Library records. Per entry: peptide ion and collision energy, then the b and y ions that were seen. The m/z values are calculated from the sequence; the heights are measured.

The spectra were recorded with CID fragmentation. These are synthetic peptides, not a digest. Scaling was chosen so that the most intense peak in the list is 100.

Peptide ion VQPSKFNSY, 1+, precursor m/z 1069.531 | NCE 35
658.3195;6.0% y5,
687.3824;9.0% b6,
801.4254;7.0% b7,
842.4043;100.0% y7,
888.4574;8.0% b8

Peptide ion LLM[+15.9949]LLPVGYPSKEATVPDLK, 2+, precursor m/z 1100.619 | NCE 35
374.2108;14.8% b3,
375.2238;3.3% y3,
472.2766;39.4% y4,
487.2949;18.0% b4,
571.3450;4.9% y5,
600.3789;18.0% b5,
672.3926;3.3% y6,
743.4298;4.9% y7,
796.5001;4.9% b7,
800.9327;9.8% y15^2,
853.5215;3.3% b8,
857.4747;6.6% y16^2,
864.9839;1.6% b16^2,
872.4724;3.3% y8,
914.0167;6.6% y17^2,
987.5344;6.6% y18^2,
1000.5673;3.3% y9,
1016.5849;11.5% b9,
1027.5658;1.6% b19^2,
1044.0765;4.9% y19^2,
1184.6521;26.2% y11,
1347.7155;6.6% y12,
1404.7369;16.4% y13,
1457.8073;1.6% b13,
1503.8053;3.3% y14,
1528.8444;1.6% b14,
1600.8582;100.0% y15,
1629.8921;1.6% b15,
1713.9421;4.9% y16,
1728.9604;22.9% b16,
1941.0402;6.6% b18

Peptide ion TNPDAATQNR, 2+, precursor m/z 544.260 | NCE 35
175.1190;3.0% y1,
216.0979;16.0% b2,
289.1619;3.0% y2,
417.2205;5.0% y3,
428.1776;6.0% b4,
436.7147;100.0% y8^2,
493.7361;3.0% y9^2,
499.2147;5.0% b5,
518.2681;10.0% y4,
570.2518;3.0% b6,
589.3052;8.0% y5,
660.3423;4.0% y6,
671.2995;2.0% b7,
775.3693;3.0% y7,
799.3581;1.0% b8,
872.4221;54.0% y8

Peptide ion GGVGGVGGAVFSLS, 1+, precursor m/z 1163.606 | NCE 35
453.2344;5.0% y4,
552.3028;4.0% y5,
612.3100;7.0% b9,
680.3614;4.0% y7,
711.3784;20.0% b10,
737.3828;7.0% y8,
836.4512;2.0% y9,
858.4468;31.0% b11,
893.4727;15.0% y10,
945.4789;30.0% b12,
950.4942;13.0% y11,
1049.5626;2.0% y12,
1058.5629;100.0% b13

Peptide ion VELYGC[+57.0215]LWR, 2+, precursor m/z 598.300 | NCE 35
175.1190;3.0% y1,
229.1183;53.0% b2,
342.2024;32.0% b3,
361.1983;24.0% y2,
427.7025;3.0% y6^2,
474.2823;10.0% y3,
484.2446;53.0% y7^2,
505.2657;19.0% b4,
548.7659;6.0% y8^2,
562.2871;4.0% b5,
634.3130;15.0% y4,
691.3344;100.0% y5,
722.3178;5.0% b6,
835.4019;12.0% b7,
854.3978;90.0% y6,
967.4818;100.0% y7,
1021.4811;11.0% b8,
1096.5244;4.0% y8

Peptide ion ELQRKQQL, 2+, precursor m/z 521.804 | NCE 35
243.1339;23.1% b2,
260.1605;15.4% y2,
371.1925;15.4% b3,
392.2272;30.8% b6^2,
400.7405;30.8% y6^2,
456.2565;100.0% b7^2,
457.2825;76.9% y7^2,
527.2936;7.7% b4,
655.3886;53.9% b5,
672.4152;15.4% y5,
783.4471;53.9% b6,
800.4737;15.4% y6

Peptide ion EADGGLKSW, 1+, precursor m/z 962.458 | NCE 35
292.1292;2.0% y2,
316.1139;4.0% b3,
420.2242;32.0% y3,
430.1569;1.0% b5,
533.3082;8.0% y4,
543.2409;69.0% b6,
590.3297;4.0% y5,
647.3511;100.0% y6,
671.3359;53.0% b7,
758.3679;96.0% b8,
762.3781;46.0% y7,
833.4152;19.0% y8

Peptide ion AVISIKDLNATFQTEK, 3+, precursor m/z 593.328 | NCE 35
171.1128;2.0% b2,
284.1969;4.0% b3,
326.6687;1.0% y5^2,
371.2289;2.0% b4,
377.2031;6.0% y3,
412.7111;2.0% y7^2,
469.7325;3.0% y8^2,
477.7846;5.0% b9^2,
484.3130;2.0% b5,
505.2617;6.0% y4,
513.3031;11.0% b10^2,
563.8270;10.0% b11^2,
647.8355;7.0% y11^2,
652.3301;14.0% y5,
701.3904;2.0% b13^2,
704.3776;9.0% y12^2,
727.4349;2.0% b7,
747.8936;37.0% y13^2,
753.3777;12.0% y6,
804.4356;100.0% y14^2,
816.4356;2.0% b15^2,
824.4149;3.0% y7,
840.5189;2.0% b8,
938.4578;1.0% y8,
954.5618;2.0% b9,
1025.5990;2.0% b10

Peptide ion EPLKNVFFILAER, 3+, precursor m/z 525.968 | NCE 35
175.1190;2.0% y1,
244.6450;6.0% y4^2,
301.1870;14.0% y5^2,
304.1616;15.0% y2,
375.1987;100.0% y3,
414.7343;1.0% b7^2,
448.2554;5.0% y7^2,
468.2816;3.0% b4,
488.2827;78.0% y4,
544.8106;7.0% b9^2,
601.3668;37.0% y5,
618.8586;1.0% y10^2,
636.8712;3.0% b11^2,
748.4352;31.0% y6,
895.5036;2.0% y7,
975.5298;1.0% b8

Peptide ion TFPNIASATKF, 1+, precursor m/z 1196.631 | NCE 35
395.2289;1.0% y3,
460.2191;2.0% b4,
466.2660;4.0% y4,
553.2980;17.0% y5,
573.3031;8.0% b5,
624.3351;17.0% y6,
644.3402;9.0% b6,
731.3723;4.0% b7,
737.4192;8.0% y7,
802.4094;14.0% b8,
851.4622;2.0% y8,
903.4570;20.0% b9,
948.5149;100.0% y9,
1031.5520;29.0% b10,
1095.5834;3.0% y10

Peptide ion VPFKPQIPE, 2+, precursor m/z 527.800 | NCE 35
197.1284;4.0% b2,
245.1132;77.0% y2,
344.1969;3.0% b3,
358.1973;3.0% y3,
405.7473;2.0% b7^2,
429.7396;5.0% y7^2,
454.2737;11.0% b8^2,
472.2918;4.0% b4,
478.2660;100.0% y8^2,
583.3086;5.0% y5,
697.4032;3.0% b6,
711.4036;8.0% y6,
810.4872;98.0% b7,
858.4720;17.0% y7,
955.5247;2.0% y8

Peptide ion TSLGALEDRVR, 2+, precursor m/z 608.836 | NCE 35
175.1190;5.0% y1,
189.0870;2.0% b2,
274.1874;15.0% y2,
302.1711;3.0% b3,
359.1925;1.0% b4,
429.7432;6.0% y7^2,
430.2885;100.0% y3,
458.2540;13.0% y8^2,
472.2458;1.0% b9^2,
514.7960;25.0% y9^2,
543.3137;7.0% b6,
545.3154;18.0% y4,
558.3120;10.0% y10^2,
672.3563;3.0% b7,
674.3580;4.0% y5,
787.4421;31.0% y6,
858.4792;1.0% y7,
915.5007;6.0% y8,
943.4843;10.0% b9,
1042.5527;20.0% b10

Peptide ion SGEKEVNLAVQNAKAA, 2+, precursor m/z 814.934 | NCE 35
274.1034;2.0% b3,
289.1870;7.0% y3,
360.2242;4.0% y4,
402.1983;7.0% b4,
443.2613;1.0% y9^2,
464.7404;3.0% b9^2,
474.2671;12.0% y5,
514.2745;4.0% b10^2,
531.2409;22.0% b5,
578.3038;3.0% b11^2,
602.3256;25.0% y6,
614.3383;2.0% y12^2,
630.3093;41.0% b6,
635.3253;6.0% b12^2,
670.8439;33.0% b13^2,
678.3857;22.0% y13^2,
701.3940;32.0% y7,
734.8914;18.0% b14^2,
742.9070;5.0% y14^2,
744.3522;21.0% b7,
770.4099;100.0% b15^2,
771.4177;2.0% y15^2,
772.4312;44.0% y8,
857.4363;36.0% b8,
885.5153;19.0% y9,
928.4734;39.0% b9,
999.5582;54.0% y10,
1027.5419;61.0% b10,
1098.6266;34.0% y11,
1155.6005;25.0% b11,
1227.6692;26.0% y12,
1269.6433;14.0% b12,
1340.6804;29.0% b13,
1355.7642;2.0% y13